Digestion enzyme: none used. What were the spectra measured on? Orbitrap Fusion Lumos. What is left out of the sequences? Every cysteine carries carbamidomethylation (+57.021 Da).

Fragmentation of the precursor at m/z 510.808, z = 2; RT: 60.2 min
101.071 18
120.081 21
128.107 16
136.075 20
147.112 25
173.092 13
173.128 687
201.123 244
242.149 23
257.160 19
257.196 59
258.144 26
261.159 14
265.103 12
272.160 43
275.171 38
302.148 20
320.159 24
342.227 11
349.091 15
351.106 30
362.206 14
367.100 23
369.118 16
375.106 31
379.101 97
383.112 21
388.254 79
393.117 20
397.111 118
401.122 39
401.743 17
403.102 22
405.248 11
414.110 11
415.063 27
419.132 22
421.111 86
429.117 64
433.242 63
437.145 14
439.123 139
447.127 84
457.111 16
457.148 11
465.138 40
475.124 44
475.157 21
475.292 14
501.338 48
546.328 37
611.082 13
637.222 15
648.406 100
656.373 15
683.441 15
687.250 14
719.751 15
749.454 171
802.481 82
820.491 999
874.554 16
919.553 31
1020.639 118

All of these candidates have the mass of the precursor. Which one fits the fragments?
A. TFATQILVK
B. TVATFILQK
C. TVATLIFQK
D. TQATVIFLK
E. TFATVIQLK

Best fit: B
How many b and y ions does each candidate match? 3 for A, 10 for B, 8 for C, 2 for D and 5 for E.

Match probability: 0.99
Peaks accounted for: 101.071 [immonium Q], 120.081 [immonium F], 147.112 [y1], 173.092 [internal AT], 173.128 [a2], 201.123 [b2], 242.149 [internal LQ], 257.160 [y2-H2O], 258.144 [y2-NH3], 261.159 [internal FI], 272.160 [b3], 275.171 [y2], 302.148 [internal ATF-H2O], 320.159 [internal ATF], 362.206 [internal TFI], 388.254 [y3], 401.743 [y7-H2O++], 433.242 [internal ATFI], 475.292 [internal TFIL], 501.338 [y4], 648.406 [y5], 749.454 [y6], 802.481 [y7-H2O], 820.491 [y7], 919.553 [y8]